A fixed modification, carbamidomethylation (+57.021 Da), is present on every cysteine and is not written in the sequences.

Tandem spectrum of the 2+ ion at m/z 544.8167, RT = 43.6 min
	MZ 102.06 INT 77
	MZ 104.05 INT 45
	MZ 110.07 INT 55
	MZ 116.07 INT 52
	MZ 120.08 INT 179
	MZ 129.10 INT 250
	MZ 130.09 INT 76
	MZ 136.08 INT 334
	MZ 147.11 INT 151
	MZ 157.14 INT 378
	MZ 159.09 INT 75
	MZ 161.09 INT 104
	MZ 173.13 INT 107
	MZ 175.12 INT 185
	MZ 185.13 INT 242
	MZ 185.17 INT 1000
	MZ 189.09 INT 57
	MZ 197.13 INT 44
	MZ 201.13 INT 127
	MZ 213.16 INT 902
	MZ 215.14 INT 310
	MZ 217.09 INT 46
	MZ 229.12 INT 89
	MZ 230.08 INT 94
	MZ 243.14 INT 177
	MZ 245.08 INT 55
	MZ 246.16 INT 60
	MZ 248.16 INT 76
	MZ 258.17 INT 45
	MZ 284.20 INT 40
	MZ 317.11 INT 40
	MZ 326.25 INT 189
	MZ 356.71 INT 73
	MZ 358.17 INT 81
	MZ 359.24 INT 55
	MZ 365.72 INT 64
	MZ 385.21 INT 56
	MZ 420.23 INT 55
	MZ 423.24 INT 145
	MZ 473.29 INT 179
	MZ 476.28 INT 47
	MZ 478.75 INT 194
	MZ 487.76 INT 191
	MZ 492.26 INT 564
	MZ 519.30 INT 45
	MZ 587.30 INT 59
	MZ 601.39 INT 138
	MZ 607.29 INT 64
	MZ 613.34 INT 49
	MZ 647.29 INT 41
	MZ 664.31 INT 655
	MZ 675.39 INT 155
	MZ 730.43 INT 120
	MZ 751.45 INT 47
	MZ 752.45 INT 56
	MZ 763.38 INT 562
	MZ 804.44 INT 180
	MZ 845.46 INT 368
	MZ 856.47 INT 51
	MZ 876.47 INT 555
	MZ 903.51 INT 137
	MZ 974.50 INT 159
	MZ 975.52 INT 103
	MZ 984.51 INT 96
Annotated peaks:
185.17 a2
213.16 b2
664.31 y6
492.26 y4
763.38 y7
876.47 y8
136.08 Imm-Y
326.25 b3
175.12 y1
230.08 GDG internal
607.29 y5
385.21 IVGD internal
751.45 b8
647.29 y6-17
Likeliest peptide: LVIVGDGPYR, probability 0.99
Mods: none | Formula: C50H81N13O14 | Theoretical neutral mass: 1087.6026 Da | Cleavages seen: 7 of 9 | Neutral mass: 1087.619 Da | Order taken from the database: L1-V2, G7-P8

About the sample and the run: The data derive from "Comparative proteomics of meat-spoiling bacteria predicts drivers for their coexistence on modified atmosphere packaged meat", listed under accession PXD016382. Experimental condition: material: bacterial cells; medium: meat simulation medium; time: exponential growth phase. The peptides result from digestion with trypsin. The instrument in this experiment was Q Exactive HF-X; ions were fragmented by HCD.